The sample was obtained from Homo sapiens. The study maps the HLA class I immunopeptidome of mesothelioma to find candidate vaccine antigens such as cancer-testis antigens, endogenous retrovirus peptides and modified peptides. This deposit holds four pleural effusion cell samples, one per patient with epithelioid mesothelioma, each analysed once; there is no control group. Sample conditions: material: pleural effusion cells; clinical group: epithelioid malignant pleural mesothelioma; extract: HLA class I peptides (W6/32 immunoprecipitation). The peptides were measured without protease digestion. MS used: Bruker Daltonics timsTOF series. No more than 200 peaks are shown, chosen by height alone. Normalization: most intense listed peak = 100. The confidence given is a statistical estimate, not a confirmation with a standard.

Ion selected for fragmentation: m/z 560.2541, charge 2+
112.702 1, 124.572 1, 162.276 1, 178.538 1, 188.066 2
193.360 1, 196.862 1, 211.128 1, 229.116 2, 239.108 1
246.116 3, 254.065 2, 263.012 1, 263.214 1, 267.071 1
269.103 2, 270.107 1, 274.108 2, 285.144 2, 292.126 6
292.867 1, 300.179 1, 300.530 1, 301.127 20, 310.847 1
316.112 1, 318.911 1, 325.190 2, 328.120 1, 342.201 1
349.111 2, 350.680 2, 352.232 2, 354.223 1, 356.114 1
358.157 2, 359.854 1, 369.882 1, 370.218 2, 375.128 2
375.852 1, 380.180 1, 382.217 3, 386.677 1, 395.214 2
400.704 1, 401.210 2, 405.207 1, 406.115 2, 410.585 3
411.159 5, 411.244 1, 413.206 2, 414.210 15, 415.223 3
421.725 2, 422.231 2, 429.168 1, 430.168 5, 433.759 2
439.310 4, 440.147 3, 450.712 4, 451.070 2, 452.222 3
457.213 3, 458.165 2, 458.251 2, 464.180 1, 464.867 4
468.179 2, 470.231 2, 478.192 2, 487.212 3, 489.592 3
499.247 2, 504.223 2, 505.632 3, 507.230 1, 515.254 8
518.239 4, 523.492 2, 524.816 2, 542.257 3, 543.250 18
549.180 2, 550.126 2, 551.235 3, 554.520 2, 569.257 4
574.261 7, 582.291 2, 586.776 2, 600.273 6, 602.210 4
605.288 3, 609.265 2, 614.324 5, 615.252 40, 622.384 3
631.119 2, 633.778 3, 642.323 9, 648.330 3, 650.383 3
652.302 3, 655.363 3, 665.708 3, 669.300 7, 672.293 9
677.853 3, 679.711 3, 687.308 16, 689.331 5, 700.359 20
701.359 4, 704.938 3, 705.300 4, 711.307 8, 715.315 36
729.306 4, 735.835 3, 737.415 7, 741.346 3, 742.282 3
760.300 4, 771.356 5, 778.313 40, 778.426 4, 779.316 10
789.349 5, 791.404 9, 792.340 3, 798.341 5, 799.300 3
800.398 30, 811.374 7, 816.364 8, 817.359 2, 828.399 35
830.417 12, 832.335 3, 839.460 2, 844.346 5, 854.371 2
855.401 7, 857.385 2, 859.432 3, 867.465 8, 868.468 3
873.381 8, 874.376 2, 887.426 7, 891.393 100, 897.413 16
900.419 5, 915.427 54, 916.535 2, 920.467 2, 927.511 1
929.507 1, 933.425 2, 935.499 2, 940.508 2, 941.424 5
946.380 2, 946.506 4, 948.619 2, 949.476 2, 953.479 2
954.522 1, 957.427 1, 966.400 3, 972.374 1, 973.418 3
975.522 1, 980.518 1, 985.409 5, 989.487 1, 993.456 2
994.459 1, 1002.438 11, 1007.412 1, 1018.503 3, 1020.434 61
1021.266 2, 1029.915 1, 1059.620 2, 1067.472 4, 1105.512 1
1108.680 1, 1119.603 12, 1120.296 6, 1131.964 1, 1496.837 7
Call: VEIYHEGSW
Assignment confidence: confident, 99%
Next best: none
Matched intensity: 50%
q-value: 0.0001
Residues whose order the peaks leave open: none
Labelled peaks:
y2 292.126
y4 478.192
y5 615.252
y6 778.313
y7 891.393
y8 1020.434
b2 229.116
b3 342.201
b5 642.323
b6 771.356
b7 828.399
b8 915.427
y2-H2O 274.108
y6-H2O 760.300
y7-H2O 873.381
y8-H2O 1002.438
b8-H2O 897.413
a5 614.324
a7 800.398
a8 887.426
precursor-H2O++ 551.235
internal YH 301.127
internal HEGS 411.159
internal IYH 414.210
internal YHE 430.168
internal EIYH 543.250
y6 iso1 779.316
y7-H2O iso1 874.376